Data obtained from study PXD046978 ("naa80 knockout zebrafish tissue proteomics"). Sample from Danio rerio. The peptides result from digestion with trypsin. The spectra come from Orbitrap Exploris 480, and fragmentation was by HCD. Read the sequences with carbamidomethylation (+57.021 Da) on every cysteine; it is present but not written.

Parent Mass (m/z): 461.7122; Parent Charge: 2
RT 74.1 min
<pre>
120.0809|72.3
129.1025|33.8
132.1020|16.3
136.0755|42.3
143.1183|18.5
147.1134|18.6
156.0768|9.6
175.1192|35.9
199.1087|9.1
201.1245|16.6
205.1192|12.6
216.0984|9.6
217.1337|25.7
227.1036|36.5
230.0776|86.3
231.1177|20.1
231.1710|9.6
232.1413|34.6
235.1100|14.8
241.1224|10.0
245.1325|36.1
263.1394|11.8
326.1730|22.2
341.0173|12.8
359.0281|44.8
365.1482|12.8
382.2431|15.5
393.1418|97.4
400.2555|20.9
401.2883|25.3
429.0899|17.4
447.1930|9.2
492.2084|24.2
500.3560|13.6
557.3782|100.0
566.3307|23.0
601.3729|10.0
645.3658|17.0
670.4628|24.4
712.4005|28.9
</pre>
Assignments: 205.1192 y2 +VS, 230.0776 b2 +DN, 393.1418 b3 +Y, 492.2084 b4 +V, 365.1482 a3, 326.1730 int VPE, 136.0755 imm Y
Possible peptides: {"DNYVPEVS": "strong, 90%"}
Elemental formula: C40H59N9O16 | Theoretical neutral mass: 921.4080 Da | Precursor error: +2.0 ppm | Matched intensity: 27% | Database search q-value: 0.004 | Neutral mass: 921.410 Da | Cleavage: one end was not made by the enzyme